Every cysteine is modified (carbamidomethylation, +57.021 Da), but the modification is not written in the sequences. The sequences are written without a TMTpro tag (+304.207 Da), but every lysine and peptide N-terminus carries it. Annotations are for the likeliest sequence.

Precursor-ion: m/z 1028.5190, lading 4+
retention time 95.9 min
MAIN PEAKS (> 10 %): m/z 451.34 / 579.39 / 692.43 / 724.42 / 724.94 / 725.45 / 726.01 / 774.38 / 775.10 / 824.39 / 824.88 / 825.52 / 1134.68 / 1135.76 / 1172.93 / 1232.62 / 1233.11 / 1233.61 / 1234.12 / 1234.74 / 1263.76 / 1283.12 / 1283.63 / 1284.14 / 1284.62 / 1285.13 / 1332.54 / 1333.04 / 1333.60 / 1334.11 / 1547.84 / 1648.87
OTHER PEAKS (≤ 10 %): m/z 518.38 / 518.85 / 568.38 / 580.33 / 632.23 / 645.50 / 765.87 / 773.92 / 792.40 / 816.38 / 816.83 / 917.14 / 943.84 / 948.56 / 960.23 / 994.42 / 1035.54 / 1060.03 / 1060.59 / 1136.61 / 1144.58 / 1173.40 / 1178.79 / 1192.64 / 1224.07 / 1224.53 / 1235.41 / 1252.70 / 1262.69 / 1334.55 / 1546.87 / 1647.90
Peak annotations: 451.34 -> y(1) | 579.39 -> y(2) | 580.33 -> y(2) isotope | 645.50 -> b(3) | 692.43 -> y(3) | 724.42 -> b(11) 2+ | 765.87 -> y(10) 2+ | 773.92 -> b(12) 2+ | 792.40 -> b(4) | 816.83 -> y(11) 2+ | 948.56 -> y(5) | 1035.54 -> b(6) | 1060.03 -> y(15) 2+ | 1134.68 -> b(7) | 1135.76 -> b(7) isotope | 1232.62 -> y(18) 2+ | 1262.69 -> b(9) | 1283.12 -> y(19) 2+ | 1283.63 -> y(8) | 1333.04 -> y(20) 2+ | 1546.87 -> b(12) | 1647.90 -> b(13)
Best hit: VLQFNEVGANAVTPM(ox)TPENFTSCGFMQQIQK, 0.99
Molecular formula: C168[13C]14H286N42[15N]4O55S3; Intensity explained: 33%; Taxon: Homo sapiens; Observed mass: 4110.047 Da; Order not fixed by the main ion series: V1-Q3, N5-E6, G8-A9, N10-A11, P14-T16, P17-F20, S22-C23, G24-M26

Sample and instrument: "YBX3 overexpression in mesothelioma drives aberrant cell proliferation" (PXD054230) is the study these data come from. The sample was taken from Homo sapiens. Experimental condition: material: cultured cells; mixed conditions: mesothelioma patient-derived cell lines 7T, 8T, 13T and healthy primary control cells. Proteolysis was carried out with trypsin. Peptides were fragmented with CID and the spectra were recorded on Orbitrap Fusion Lumos. The fragment scans are low resolution (about ±0.5 m/z).